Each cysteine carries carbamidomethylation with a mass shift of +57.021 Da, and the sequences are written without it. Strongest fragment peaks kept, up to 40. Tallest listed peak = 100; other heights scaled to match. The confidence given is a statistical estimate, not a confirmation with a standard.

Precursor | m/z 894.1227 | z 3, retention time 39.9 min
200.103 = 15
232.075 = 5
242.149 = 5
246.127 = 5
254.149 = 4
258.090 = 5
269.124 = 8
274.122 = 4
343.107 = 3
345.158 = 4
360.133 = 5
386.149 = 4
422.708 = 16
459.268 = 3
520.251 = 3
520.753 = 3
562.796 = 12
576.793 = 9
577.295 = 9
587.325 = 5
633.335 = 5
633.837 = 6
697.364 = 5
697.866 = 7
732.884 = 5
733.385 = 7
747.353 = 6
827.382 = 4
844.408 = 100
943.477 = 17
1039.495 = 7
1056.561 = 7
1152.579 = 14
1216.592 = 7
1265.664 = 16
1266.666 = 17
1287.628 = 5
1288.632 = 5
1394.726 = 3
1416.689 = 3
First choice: AQFEQLAHNLIQACLVPCQNAVR
Probability: 99%
Modifications: only the fixed ones | Formula: C115H186N36O34S2 | Calculated mass: 2679.3374 Da | Precursor error: +3.3 ppm | Matched intensity: 91% | Backbone bonds with an ion: 12 of 22 | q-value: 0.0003 | Neutral mass: 2679.346 Da
Marked peaks: [(459.268, "y4"), (587.325, "y5"), (747.353, "y6"), (844.408, "y7"), (422.708, "y7++"), (943.477, "y8"), (1056.561, "y9"), (1216.592, "y10"), (1287.628, "y11"), (200.103, "b2"), (1039.495, "b9"), (520.251, "b9++"), (1152.579, "b10"), (576.793, "b10++"), (1265.664, "b11"), (633.335, "b11++"), (697.364, "b12++"), (732.884, "b13++"), (827.382, "y7-NH3"), (232.075, "internal AC"), (242.149, "internal QL"), (246.127, "internal CL-CO"), (258.090, "internal PC"), (274.122, "internal CL"), (345.158, "internal ACL"), (360.133, "internal QAC"), (386.149, "internal PCQ"), (520.753, "b9++ isotope"), (577.295, "b10++ isotope"), (633.837, "b11++ isotope"), (697.866, "b12++ isotope"), (733.385, "b13++ isotope"), (1266.666, "b11 isotope"), (1288.632, "y11 isotope")]

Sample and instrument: Protein digestion was performed with trypsin. Mass spectrometer Q Exactive, fragmentation HCD.